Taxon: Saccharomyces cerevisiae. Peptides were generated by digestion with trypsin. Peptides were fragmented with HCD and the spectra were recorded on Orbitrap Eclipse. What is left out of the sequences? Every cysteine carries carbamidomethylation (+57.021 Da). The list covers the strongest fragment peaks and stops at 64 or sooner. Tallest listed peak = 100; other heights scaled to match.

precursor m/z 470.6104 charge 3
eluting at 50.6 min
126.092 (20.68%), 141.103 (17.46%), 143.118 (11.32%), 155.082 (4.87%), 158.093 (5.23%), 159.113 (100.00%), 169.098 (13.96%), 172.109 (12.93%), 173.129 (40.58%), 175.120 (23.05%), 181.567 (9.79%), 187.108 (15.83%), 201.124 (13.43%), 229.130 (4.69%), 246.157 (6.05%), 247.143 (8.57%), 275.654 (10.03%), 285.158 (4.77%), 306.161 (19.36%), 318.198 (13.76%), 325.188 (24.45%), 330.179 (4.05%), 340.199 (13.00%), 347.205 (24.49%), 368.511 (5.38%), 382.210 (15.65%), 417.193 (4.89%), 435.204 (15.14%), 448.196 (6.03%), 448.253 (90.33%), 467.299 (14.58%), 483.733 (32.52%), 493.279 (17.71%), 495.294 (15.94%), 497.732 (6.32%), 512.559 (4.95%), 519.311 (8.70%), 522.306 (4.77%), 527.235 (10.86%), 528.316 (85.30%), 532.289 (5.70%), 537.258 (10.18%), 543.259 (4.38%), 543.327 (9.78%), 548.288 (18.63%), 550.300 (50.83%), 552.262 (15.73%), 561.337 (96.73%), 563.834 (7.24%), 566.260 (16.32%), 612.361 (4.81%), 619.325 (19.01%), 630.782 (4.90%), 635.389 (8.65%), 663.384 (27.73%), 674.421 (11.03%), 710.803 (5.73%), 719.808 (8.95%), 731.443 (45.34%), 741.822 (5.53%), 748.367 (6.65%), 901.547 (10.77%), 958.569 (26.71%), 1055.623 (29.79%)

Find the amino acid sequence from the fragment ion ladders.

Precursor m/z 470.6104 at 3+ works out to 1408.809 Da neutral mass.

Here is the y series, read from the C-terminus and starting from water plus a proton (19.018):
y1 175.120: +156.102 = R
y2 246.157: +71.037 = A
y3 347.205: +101.048 = T
y4 448.253: +101.048 = T
y5 561.337: +113.084 = L/I
y6 674.421: +113.084 = L/I
y7 731.443: +57.022 = G
y? 901.547: +170.104 = a mass that would fit A + V, or G + L/I
y? 958.569: +57.022 = G
y? 1055.623: +97.054 = P
The whole peptide (MH+) lies 354.19 above the last y ion, matching a gap of unknown composition

That gives <gap 354.19>PG<gap 170.104>GLLTTAR; these steps do not settle the rest. Leu and Ile weigh the same, so both are written L.

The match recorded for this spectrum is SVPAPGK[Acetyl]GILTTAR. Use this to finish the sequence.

The gap of 354.19 is SVPA, calculated 354.190.
The gap of 170.104 is K[Acetyl], calculated 170.106.
Total: 1408.804 Da calculated, 1408.809 Da from the precursor.

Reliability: 99%
Peak assignments: 126.092 [immonium K(ac)-17] | 143.118 [immonium K(ac)] | 155.082 [int. PG] | 158.093 [y1-17] | 159.113 [a2] | 169.098 [b2-18] | 175.120 [y1] | 187.108 [b2] | 229.130 [y2-17] | 246.157 [y2] | 285.158 [int. GK[Acetyl]G] | 325.188 [int. PGK[Acetyl]] | 330.179 [y3-17] | 347.205 [y3] | 382.210 [int. PGK[Acetyl]G] | 448.253 [y4] | 493.279 [int. PAPGK[Acetyl]] | 495.294 [int. PGK[Acetyl]GI] | 519.311 [y10-18^2] | 528.316 [y10^2] | 543.327 [y5-18] | 550.300 [int. PAPGK[Acetyl]G] | 561.337 [y5] | 563.834 [y11^2] | 612.361 [y12^2] | 674.421 [y6] | 731.443 [y7] | 901.547 [y8] | 958.569 [y9] | 1055.623 [y10]